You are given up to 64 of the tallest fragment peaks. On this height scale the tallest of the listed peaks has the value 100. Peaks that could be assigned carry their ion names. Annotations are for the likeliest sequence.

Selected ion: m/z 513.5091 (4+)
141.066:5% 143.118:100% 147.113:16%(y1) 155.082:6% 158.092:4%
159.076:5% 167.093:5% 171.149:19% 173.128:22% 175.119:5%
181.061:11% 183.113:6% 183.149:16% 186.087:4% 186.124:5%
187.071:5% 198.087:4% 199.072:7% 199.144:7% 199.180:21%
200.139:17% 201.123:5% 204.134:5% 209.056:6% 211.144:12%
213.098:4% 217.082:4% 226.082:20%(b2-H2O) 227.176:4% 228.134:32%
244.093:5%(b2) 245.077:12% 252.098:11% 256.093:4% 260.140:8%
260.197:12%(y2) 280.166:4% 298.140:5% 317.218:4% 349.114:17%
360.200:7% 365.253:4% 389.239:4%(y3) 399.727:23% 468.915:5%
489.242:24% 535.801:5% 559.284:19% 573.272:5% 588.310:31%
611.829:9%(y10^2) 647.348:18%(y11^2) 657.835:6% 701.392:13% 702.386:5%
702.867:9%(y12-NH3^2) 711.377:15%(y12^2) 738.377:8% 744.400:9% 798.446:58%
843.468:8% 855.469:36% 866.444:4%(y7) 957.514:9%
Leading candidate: ENADSLQASLRPH[Carbamidomethyl]ADELK, probability 30% / ENADSLQASLRPHAD[Carbamidomethyl]ELK, probability 5% / other, probability 65%
These differ only in where the modification sits.

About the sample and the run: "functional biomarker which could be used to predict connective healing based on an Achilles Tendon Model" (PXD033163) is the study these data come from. This one is from Homo sapiens. Digestion enzyme: trypsin. Fragmentation type: HCD.